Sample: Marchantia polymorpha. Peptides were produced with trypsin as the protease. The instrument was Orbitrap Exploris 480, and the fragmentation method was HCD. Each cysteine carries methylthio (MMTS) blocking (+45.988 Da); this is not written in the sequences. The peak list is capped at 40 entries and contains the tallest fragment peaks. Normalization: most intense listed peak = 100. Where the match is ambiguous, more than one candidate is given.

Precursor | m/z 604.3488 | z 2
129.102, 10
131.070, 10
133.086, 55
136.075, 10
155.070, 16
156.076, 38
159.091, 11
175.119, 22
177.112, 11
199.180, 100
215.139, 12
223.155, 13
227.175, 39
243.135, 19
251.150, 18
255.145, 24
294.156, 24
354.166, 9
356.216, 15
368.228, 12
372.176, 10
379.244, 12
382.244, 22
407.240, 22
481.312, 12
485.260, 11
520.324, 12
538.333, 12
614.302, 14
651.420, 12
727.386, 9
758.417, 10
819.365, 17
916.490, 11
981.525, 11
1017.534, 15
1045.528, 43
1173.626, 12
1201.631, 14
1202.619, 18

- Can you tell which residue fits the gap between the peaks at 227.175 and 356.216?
  It works out to 129.041, which fits glutamate (E) (residue mass 129.043).

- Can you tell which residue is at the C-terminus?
  H (histidine).

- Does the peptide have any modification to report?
  No, none.

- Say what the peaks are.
  156.076 -> y1+, 199.180 -> a2+, 227.175 -> b2+, 255.145 -> y2+, 354.166 -> int. LEE-H2O, 356.216 -> b3+, 368.228 -> y3+, 372.176 -> int. LEE, 481.312 -> y4+, 485.260 -> b4+, 727.386 -> b6+, 981.525 -> y8+

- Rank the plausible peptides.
  ILEELELIVH (prob. 99%)